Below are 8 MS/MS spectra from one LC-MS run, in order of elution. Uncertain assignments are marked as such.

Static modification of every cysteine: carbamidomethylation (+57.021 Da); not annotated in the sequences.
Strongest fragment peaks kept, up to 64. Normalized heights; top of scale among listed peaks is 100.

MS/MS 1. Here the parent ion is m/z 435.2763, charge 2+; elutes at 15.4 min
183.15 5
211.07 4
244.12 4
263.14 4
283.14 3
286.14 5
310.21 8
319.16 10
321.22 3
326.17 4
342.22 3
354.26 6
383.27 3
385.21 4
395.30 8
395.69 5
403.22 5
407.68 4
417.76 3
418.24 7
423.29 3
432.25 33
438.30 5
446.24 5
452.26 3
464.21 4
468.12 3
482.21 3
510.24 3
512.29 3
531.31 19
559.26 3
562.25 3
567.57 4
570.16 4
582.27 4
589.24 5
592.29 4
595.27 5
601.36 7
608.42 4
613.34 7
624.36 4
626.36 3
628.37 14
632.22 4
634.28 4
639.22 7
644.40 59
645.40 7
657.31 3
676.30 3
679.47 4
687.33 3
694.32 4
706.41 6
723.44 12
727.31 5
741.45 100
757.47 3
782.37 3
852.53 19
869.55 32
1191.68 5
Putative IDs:
1. KPLVIGDK (99%)
Backbone bonds with an ion: 7 of 7
Identified fragments: 741.45 y7, 644.40 y6, 432.25 y4, 869.55 prec, 531.31 y5, 723.44 b7, 319.16 y3, 706.41 b7-NH3, 438.30 b4, 385.21 internal VIGD, 608.42 b6, 321.22 b3-H2O

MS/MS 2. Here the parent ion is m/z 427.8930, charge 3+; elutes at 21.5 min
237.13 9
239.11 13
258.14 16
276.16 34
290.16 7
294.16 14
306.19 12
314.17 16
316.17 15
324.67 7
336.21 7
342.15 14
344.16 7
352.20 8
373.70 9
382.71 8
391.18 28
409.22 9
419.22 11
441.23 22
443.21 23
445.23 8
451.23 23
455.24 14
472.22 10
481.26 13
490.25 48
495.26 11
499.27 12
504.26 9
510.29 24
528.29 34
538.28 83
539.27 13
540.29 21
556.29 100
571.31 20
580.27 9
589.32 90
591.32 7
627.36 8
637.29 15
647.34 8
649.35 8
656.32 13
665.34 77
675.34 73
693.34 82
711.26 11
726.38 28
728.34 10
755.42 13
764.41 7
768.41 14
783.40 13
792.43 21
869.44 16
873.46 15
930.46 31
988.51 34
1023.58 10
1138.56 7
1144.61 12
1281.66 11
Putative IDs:
1. HTIFGHVVDEK (99%)
Backbone bonds with an ion: 9 of 10
Identified fragments: 556.29 b5, 589.32 y5, 538.28 b5-H2O, 693.34 b6, 675.34 b6-H2O, 490.25 y4, 988.51 b9-H2O, 276.16 y2, 528.29 a5, 930.46 y8, 391.18 y3, 726.38 y6, 571.31 y5-H2O, 314.17 internal VVD, 258.14 y2-H2O, 873.46 b8-H2O, 294.16 internal GHV, 239.11 b2, 783.40 y7, 481.26 b4-H2O, 1144.61 y10, 499.27 b4, 1281.66 prec, 237.13 internal HV, 352.20 b3

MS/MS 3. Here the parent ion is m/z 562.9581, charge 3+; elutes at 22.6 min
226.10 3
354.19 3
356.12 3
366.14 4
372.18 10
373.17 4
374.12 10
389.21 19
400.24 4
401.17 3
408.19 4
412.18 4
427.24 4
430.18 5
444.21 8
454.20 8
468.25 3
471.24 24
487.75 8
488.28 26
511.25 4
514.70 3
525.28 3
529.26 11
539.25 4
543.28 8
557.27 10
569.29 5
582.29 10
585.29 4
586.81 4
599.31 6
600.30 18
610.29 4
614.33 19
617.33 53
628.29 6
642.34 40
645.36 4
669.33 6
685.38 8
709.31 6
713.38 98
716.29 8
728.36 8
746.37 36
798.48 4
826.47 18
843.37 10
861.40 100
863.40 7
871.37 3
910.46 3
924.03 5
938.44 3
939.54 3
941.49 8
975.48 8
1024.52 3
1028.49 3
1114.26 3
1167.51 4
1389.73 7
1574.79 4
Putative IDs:
1. IKEDGVAIDEEVNQK (99%)
Backbone bonds with an ion: 8 of 14 | Species: Flavobacterium johnsoniae
Identified fragments: 861.40 y7, 713.38 b7, 617.33 y5, 642.34 b6, 746.37 y6, 488.28 y4, 471.24 b9^2, 389.21 y3, 600.30 b11^2, 826.47 b8, 372.18 y3-NH3, 557.27 prec-NH3^3, 374.12 internal DEE, 843.37 y7-H2O, 941.49 b9, 728.36 y6-H2O, 543.28 b5, 487.75 y8^2, 599.31 y5-H2O, 798.48 a8, 1028.49 y9-NH3, 525.28 b5-H2O, 401.17 internal EDGV, 468.25 b4-H2O

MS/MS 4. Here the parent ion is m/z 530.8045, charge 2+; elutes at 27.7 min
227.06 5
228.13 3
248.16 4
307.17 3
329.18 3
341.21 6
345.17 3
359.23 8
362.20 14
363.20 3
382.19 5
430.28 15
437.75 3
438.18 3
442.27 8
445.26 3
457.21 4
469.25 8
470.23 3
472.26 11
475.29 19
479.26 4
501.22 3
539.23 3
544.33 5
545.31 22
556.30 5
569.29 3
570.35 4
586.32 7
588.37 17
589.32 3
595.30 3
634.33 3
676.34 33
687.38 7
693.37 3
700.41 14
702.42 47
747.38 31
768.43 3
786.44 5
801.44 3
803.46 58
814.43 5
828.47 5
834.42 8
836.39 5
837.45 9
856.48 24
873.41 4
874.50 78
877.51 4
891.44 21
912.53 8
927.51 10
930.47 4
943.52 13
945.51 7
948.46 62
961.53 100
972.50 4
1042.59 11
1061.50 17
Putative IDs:
1. VSATNLLNTK (99%)
Backbone bonds with an ion: 8 of 9 | Species: Flavobacterium johnsoniae
Identified fragments: 961.53 y9, 874.50 y8, 803.46 y7, 702.42 y6, 856.48 y8-H2O, 475.29 y4, 588.37 y5, 362.20 y3, 943.52 y9-H2O, 472.26 y9-H2O^2, 442.27 internal TNLL, 586.32 b6, 786.44 y7-NH3, 570.35 y5-H2O, 248.16 y2, 437.75 y8^2, 329.18 internal TNL, 569.29 b6-NH3
Looks chimeric with: IGGSAMDAIAR (2+), giving 430.28 y4, 545.31 y5, 676.34 y6, 747.38 y7, 834.42 y8, 891.44 y9, 948.46 y10

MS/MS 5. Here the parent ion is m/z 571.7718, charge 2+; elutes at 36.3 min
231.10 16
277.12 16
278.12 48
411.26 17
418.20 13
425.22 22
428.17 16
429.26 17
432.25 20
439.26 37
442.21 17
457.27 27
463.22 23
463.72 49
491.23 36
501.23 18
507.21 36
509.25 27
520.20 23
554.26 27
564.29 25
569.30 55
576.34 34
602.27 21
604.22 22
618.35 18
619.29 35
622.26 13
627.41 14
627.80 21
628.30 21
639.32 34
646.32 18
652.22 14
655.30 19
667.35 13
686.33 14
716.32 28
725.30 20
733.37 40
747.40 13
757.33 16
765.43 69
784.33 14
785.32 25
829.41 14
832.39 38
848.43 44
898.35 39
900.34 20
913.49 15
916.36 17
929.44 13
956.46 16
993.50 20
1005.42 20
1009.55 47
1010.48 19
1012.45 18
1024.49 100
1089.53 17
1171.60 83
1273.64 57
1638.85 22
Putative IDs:
1. LITEFENYN (90%)
Backbone bonds with an ion: 4 of 8 | Species: Flavobacterium johnsoniae
Identified fragments: 278.12 y2-H2O, 733.37 b6, 898.35 y7-H2O, 439.26 b4-H2O, 457.27 b4, 1010.48 b8, 1012.45 y8-NH3, 916.36 y7, 829.41 b7-H2O
Looks chimeric with: AAHHHIEEVFTPFPVHGLDK (4+), giving 554.26 b5, 569.30 y5, 765.43 y7, 1009.55 y9, 1024.49 b9

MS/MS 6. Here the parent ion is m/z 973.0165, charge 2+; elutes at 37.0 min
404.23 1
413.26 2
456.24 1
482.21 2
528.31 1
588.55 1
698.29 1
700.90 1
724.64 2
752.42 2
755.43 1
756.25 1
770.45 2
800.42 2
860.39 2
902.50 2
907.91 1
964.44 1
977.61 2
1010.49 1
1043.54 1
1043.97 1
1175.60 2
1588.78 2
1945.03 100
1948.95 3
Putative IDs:
1. LKENTAIFLPENGLEEK (60%)
Identified fragments: 1945.03 prec, 1175.60 y10, 770.45 b7, 752.42 b7-H2O

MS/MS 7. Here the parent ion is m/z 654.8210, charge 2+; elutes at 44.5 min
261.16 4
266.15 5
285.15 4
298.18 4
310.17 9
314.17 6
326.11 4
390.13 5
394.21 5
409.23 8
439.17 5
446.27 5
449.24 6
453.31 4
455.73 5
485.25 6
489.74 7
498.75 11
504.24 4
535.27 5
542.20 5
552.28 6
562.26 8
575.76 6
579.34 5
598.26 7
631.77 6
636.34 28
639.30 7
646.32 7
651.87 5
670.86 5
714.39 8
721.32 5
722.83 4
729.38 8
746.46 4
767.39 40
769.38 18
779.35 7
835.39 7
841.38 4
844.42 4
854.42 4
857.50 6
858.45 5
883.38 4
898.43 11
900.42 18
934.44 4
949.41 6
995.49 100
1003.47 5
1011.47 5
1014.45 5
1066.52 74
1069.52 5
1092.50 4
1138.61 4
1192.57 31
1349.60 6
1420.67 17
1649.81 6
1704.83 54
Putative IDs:
1. EIAPMMNISFR (99%)
Backbone bonds with an ion: 6 of 10
Identified fragments: 995.49 y8, 1066.52 y9, 767.39 y6, 636.34 y5, 900.42 b8, 898.43 y7, 310.17 y5-NH3^2, 409.23 y3, 646.32 prec-NH3^2, 489.74 y8-NH3^2, 314.17 b3

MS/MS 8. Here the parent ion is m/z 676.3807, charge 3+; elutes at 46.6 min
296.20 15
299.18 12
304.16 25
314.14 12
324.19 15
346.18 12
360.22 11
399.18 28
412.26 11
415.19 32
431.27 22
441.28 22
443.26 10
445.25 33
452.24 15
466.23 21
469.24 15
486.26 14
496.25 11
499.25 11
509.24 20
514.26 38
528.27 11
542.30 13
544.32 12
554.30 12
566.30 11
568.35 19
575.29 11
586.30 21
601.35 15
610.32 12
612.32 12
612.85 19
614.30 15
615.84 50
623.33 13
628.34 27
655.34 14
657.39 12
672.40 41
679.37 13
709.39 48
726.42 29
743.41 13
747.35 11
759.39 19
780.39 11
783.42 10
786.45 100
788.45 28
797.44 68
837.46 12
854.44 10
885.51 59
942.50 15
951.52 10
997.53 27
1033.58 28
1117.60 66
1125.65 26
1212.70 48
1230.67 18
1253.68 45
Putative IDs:
1. TNAQVIVAPTFVNLQAAAAK (90%)
Backbone bonds with an ion: 9 of 19 | Species: Flavobacterium johnsoniae
Identified fragments: 786.45 y8, 797.44 b8, 885.51 y9, 615.84 y12^2, 709.39 b7-NH3, 672.40 y7, 514.26 b5, 415.19 b4, 726.42 b7, 431.27 y5, 1230.67 y12, 542.30 y6-NH3, 610.32 b6-NH3, 314.14 internal NAQ, 360.22 y4, 496.25 b5-H2O, 443.26 y9^2

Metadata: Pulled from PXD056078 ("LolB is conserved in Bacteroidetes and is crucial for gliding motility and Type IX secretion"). Sampled organism(s): Flavobacterium johnsoniae. Membranes pelleted by ultracentrifugation, inner membrane solubilized with N-lauroylsarcosine; FASP trypsin digestion; nanoElute2 60 min gradient, C18 25 cm column; timsTOF Pro PASEF; PEAKS label-free quantification. Proteolytic enzyme: trypsin. MS/MS acquired on timsTOF Pro.